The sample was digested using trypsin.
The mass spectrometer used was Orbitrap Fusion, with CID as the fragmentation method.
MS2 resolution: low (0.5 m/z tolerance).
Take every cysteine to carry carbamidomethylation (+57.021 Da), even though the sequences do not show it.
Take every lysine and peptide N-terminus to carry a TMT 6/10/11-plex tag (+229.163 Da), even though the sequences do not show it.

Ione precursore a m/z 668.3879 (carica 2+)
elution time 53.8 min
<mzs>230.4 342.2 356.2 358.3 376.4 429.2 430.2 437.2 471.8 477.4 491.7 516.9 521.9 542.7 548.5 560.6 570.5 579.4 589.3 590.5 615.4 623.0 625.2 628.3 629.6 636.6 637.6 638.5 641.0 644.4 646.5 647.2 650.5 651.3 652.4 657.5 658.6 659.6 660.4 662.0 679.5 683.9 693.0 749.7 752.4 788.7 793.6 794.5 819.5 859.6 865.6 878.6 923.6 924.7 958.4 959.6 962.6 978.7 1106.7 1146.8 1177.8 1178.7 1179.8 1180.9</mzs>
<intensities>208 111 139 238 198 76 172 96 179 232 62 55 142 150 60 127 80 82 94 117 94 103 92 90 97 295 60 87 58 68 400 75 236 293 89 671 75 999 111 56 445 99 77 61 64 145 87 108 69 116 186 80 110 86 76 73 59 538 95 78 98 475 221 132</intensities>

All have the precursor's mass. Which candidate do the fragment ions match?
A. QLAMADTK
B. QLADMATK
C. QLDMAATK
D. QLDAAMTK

Chosen: B (QLADMATK).

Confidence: high
Fragment annotation: 358.3: b1; 376.4: y1; 477.4: y2; 548.5: y3; 629.6: a4; 657.5: b4; 658.6: b4+i; 659.6: precursor-H2O^2; 679.5: y4; 788.7: b5; 794.5: y5; 859.6: b6; 865.6: y6; 978.7: y7